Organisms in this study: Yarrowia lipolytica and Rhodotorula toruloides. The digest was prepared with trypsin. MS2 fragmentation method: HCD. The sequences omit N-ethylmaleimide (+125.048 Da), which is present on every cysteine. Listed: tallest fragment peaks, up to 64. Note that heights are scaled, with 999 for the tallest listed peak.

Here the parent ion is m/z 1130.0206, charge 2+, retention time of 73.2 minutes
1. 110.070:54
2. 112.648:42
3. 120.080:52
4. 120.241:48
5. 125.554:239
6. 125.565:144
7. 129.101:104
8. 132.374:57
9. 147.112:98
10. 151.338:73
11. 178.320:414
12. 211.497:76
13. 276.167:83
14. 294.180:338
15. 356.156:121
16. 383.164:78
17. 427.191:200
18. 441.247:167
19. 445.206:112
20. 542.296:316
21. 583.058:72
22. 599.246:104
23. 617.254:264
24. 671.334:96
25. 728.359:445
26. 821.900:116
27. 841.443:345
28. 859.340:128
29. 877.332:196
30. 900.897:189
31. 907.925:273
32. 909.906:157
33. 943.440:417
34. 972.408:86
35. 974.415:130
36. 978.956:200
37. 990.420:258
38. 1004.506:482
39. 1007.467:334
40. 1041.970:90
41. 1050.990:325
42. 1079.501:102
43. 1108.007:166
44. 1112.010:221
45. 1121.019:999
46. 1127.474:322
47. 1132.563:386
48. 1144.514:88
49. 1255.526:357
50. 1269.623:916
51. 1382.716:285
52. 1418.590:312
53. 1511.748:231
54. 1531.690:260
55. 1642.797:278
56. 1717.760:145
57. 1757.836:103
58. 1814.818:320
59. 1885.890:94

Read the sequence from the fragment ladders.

Precursor m/z 1130.0206 at 2+ works out to 2258.027 Da neutral mass.

y series read C-terminus first; origin at water plus a proton (19.018):
y1 147.112: +128.094 = K
y2 294.180: +147.068 = F
y3 441.247: +147.067 = F
y4 542.296: +101.049 = T
y5 671.334: +129.038 = E
y6 728.359: +57.025 = G
y7 841.443: +113.084 = L/I
y8 1004.506: +163.063 = Y
y9 1132.563: +128.057 = Q
y10 1269.623: +137.060 = H
y11 1382.716: +113.093 = L/I
y12 1511.748: +129.032 = E
y13 1642.797: +131.049 = M
y14 1757.836: +115.039 = D
y(n) 1885.890: +128.054 = perhaps Q, or A + G (order unknown)
MH+ exceeds the last y ion by 373.14, corresponding to unidentified residues

b ions, from the N-terminus, starting at a proton (1.007):
b(n) 445.206: +444.199 = unidentified residues
b(n) 617.254: +172.048 = perhaps D + G (order unknown)
b(n) 877.332: +260.078 = perhaps E + M (order unknown)
b(n) 990.420: +113.088 = L/I
b(n) 1127.474: +137.054 = H
b(n) 1255.526: +128.052 = Q
b(n) 1418.590: +163.064 = Y
b(n) 1531.690: +113.100 = L/I
b(n) 1717.760: +186.070 = perhaps W, or A + D, or E + G (order unknown)

From b 445.206, y 1885.890 and the neutral mass: 71.05 = A
From b 445.206, y 1757.836 and the neutral mass: 57.00 = G

Putting the steps together: {373.14}AGDMELHQYLGETFFK. This is not a full sequence. Mass does not tell L from I, so L stands for either.

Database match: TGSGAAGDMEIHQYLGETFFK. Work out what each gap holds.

373.14 = TGSGA (calculated 373.160)
The peptide's calculated mass is 2258.031 Da.

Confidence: 99%
Assignments: imm(H) at 110.070, imm(F) at 120.080, y1-18 at 129.101, y1 at 147.112, y2 at 294.180, b5-18 at 356.156, b6-18 at 427.191, y3 at 441.247, b6 at 445.206, y4 at 542.296, b8-18 at 599.246, b8 at 617.254, y5 at 671.334, y6 at 728.359, y13^2 at 821.900, y7 at 841.443, b10-18 at 859.340, b10 at 877.332, b18-18^2 at 900.897, y15^2 at 907.925, b18^2 at 909.906, y16^2 at 943.440, b11-18 at 972.408, b19-18^2 at 974.415, y17^2 at 978.956, b11 at 990.420, y8 at 1004.506, y18^2 at 1007.467, y19-18^2 at 1041.970, y19^2 at 1050.990, y20^2 at 1079.501, precursor-18^2 at 1121.019, b12 at 1127.474, y9 at 1132.563, b13 at 1255.526, y10 at 1269.623, y11 at 1382.716, b14 at 1418.590, y12 at 1511.748, b15 at 1531.690, y13 at 1642.797, b17 at 1717.760, y14 at 1757.836, y15 at 1814.818, y16 at 1885.890